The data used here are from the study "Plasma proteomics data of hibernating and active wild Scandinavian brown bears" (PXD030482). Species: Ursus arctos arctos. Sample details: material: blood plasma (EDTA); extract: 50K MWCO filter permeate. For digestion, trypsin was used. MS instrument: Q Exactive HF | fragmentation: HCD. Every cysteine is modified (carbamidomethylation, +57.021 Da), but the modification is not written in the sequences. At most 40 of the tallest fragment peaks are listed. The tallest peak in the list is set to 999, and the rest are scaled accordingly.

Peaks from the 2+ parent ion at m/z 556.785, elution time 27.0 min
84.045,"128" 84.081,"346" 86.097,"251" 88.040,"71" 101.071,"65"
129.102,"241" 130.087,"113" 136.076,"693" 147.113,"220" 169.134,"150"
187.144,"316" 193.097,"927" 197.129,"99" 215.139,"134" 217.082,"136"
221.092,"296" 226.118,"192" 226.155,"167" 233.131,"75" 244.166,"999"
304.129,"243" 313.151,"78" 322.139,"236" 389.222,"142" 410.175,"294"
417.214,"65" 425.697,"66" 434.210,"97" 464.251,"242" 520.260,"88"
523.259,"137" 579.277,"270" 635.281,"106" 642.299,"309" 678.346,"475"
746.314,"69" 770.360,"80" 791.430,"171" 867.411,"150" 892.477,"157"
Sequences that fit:
1. GYTLVDGYPK [high, 99%]
Mods: none
Formula: C52H77N11O16
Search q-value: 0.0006
Peptide ends: one end was not made by the enzyme
Peaks accounted for: [(84.081, "Imm-K-NH3"), (86.097, "Imm-L/I"), (88.040, "Imm-D"), (129.102, "y1-H2O"), (130.087, "y1-NH3"), (136.076, "Imm-Y"), (147.113, "y1"), (187.144, "int. TL-CO"), (193.097, "a2"), (197.129, "int. TL-H2O"), (215.139, "int. TL"), (221.092, "b2"), (226.155, "y2-H2O"), (244.166, "y2"), (304.129, "b3-H2O"), (322.139, "b3"), (417.214, "b4-H2O"), (464.251, "y4"), (579.277, "y5"), (678.346, "y6"), (791.430, "y7"), (892.477, "y8")]